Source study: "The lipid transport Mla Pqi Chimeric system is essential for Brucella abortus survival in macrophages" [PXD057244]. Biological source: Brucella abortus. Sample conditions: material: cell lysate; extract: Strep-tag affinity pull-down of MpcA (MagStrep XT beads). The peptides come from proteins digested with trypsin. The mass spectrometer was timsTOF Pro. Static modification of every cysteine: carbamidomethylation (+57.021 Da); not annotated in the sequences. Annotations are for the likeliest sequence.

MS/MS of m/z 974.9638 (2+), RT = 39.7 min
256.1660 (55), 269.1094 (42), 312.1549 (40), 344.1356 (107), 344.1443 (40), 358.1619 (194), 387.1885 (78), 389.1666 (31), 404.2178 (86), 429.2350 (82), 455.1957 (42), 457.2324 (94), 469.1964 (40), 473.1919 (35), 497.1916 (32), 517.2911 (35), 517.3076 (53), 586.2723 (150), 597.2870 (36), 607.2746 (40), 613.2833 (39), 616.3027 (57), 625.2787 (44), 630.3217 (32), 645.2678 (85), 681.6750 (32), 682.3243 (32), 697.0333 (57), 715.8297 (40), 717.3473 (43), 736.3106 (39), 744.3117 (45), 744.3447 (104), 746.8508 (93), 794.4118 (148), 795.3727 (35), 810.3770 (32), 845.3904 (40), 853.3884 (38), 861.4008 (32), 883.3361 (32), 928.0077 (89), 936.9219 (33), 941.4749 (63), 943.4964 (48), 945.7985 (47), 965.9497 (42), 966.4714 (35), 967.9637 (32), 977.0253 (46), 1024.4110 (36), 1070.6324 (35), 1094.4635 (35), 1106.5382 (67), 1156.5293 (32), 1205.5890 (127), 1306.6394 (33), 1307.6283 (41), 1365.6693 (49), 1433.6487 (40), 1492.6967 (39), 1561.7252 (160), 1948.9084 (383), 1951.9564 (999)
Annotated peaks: 358.16 -> b3, 586.27 -> b5, 794.41 -> y6, 1205.59 -> y9, 744.34 -> b7, 457.23 -> b4, 746.85 -> y12^2, 404.22 -> y3, 429.24 -> a4, 387.19 -> y3-17, 941.47 -> y7, 625.28 -> b6-18, 965.95 -> precursor-18^2, 344.14 -> int DEV, 845.39 -> b8, 1492.70 -> y12, 473.19 -> int DEVE, 517.29 -> y4, 1306.64 -> y10, 682.32 -> y11^2, 389.17 -> int EGTT
Proposed peptide: LDEVEGTTYFNYLQEK (almost certain)
Chemical formula: C88H129N19O31; Calculated monoisotopic mass: 1947.9102 Da; Precursor error: +1.5 ppm; Backbone bonds with an ion: 10 of 15; Organism: Brucella abortus; Observed mass: 1947.913 Da; Order not shown by the fragments: L1-E3, N11-Y12, Q14-K16